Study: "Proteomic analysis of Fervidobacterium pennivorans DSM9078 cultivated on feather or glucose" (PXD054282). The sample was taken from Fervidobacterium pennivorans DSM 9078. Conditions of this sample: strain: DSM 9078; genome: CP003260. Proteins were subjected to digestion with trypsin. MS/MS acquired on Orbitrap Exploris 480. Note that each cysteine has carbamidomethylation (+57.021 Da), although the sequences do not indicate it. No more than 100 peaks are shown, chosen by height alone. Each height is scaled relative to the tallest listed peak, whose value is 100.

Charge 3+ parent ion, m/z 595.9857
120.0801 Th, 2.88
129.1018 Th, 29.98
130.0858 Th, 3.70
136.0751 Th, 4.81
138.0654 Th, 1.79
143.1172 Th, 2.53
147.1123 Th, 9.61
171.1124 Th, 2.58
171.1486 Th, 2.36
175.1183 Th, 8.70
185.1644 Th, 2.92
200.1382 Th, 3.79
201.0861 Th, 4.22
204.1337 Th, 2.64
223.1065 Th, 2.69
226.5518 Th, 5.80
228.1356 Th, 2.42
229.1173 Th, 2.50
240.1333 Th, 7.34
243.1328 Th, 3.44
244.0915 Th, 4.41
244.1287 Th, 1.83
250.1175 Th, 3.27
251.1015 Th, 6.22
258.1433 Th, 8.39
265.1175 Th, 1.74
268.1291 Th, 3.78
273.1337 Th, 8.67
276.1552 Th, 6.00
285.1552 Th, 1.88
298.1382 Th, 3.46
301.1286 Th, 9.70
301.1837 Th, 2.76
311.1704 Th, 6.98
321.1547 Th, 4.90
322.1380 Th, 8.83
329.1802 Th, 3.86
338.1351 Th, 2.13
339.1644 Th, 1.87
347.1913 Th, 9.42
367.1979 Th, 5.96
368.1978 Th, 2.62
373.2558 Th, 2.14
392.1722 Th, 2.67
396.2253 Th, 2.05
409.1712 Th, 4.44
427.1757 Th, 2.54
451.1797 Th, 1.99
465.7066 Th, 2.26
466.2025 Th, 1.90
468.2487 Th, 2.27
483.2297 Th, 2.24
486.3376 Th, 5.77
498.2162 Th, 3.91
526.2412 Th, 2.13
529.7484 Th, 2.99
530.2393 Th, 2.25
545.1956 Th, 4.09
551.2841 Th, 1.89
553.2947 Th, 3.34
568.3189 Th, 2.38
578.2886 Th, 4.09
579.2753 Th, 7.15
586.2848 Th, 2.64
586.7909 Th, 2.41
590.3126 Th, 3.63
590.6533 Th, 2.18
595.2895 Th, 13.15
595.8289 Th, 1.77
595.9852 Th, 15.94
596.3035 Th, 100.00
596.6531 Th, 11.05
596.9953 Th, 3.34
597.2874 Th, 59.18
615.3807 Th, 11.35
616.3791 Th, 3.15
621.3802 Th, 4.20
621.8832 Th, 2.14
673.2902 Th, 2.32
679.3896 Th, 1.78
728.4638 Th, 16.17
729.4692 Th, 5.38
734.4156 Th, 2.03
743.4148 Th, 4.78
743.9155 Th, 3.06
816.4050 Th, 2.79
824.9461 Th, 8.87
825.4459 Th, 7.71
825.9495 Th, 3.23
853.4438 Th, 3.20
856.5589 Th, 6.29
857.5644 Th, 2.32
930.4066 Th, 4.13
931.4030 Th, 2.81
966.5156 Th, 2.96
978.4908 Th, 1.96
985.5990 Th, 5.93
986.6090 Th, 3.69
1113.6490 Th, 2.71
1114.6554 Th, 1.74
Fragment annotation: 136.0751 is immonium Y, 175.1183 is y1, 273.1337 is a2, 301.1286 is b2, 373.2558 is y3, 392.1722 is b6-H2O++, 486.3376 is y4, 529.7484 is b8++, 545.1956 is b4, 586.2848 is b9++, 586.7909 is b9++ iso1, 590.3126 is parent-NH3+++, 595.9852 is parent+++, 615.3807 is y5, 616.3791 is y5 iso1, 621.3802 is y10++, 621.8832 is y10++ iso1, 673.2902 is b5, 728.4638 is y6, 729.4692 is y6 iso1, 734.4156 is y12-H2O++, 743.4148 is y12++, 743.9155 is y12++ iso1, 824.9461 is y13++, 825.4459 is y13++ iso1, 825.9495 is y13++ iso2, 856.5589 is y7, 857.5644 is y7 iso1, 985.5990 is y8, 986.6090 is y8 iso1, 1113.6490 is y9, 1114.6554 is y9 iso1
Putative peptide: HYEDKQEKLELVVR
Confidence: confident, 99%
Lower-ranked matches: none found
Theoretical neutral mass: 1784.9421 Da | Mass error: -3.8 ppm | Matched intensity: 28% | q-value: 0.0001 | Observed mass: 1784.935 Da | Stretches of unproven order: E3-D4